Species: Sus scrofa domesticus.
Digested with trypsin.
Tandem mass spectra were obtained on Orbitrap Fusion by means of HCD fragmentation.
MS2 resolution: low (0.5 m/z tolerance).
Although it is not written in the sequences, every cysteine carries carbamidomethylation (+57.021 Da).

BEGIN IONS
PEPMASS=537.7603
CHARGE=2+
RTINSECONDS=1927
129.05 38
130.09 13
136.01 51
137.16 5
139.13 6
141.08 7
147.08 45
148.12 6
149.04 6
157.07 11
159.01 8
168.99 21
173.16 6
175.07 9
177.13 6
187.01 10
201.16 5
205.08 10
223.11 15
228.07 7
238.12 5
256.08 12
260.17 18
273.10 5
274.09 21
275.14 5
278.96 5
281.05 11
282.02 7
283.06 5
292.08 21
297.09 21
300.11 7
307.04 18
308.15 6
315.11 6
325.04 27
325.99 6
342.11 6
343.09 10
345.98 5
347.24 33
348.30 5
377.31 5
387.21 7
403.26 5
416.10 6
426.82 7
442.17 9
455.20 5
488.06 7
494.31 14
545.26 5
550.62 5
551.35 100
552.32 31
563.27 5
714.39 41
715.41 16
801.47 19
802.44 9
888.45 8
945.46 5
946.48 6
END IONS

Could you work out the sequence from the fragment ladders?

Precursor record: m/z 537.7603 | charge 2+ | neutral mass 1073.506 Da.

Start at 19.018 (water plus a proton) and follow the y series from the C-terminus:
y1 147.08: +128.06 = K/Q
y2 260.17: +113.09 = L/I
y3 347.24: +87.07 = S
y4 494.31: +147.07 = F
y5 551.35: +57.04 = G
y6 714.39: +163.04 = Y
y7 801.47: +87.08 = S
y8 888.45: +86.98 = S
y9 945.46: +57.01 = G
Between the last y ion and the whole peptide (MH+): 129.05 = E

The b-ion series, read from the N-terminus, with a start of 1.007 (one proton):
b? 187.01: +186.00 = maybe W, or A + D, or E + G, or S + V; order not shown
b? 274.09: +87.08 = S

Answer: the peptide is EGSSYGFSLK, with calculated mass 1073.503 Da. The steps do not tell L from I or K from Q, so the letters chosen there are not shown by the ladders.

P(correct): 99%
Fragment matches: 129.05 = y1-H2O; 136.01 = Y immonium; 147.08 = y1; 159.01 = a2; 168.99 = b2-H2O; 187.01 = b2; 256.08 = b3-H2O; 260.17 = y2; 274.09 = b3; 343.09 = b4-H2O; 347.24 = y3; 494.31 = y4; 551.35 = y5; 552.32 = y5 iso1; 563.27 = b6-H2O; 714.39 = y6; 715.41 = y6 iso1; 801.47 = y7; 802.44 = y7 iso1; 888.45 = y8; 945.46 = y9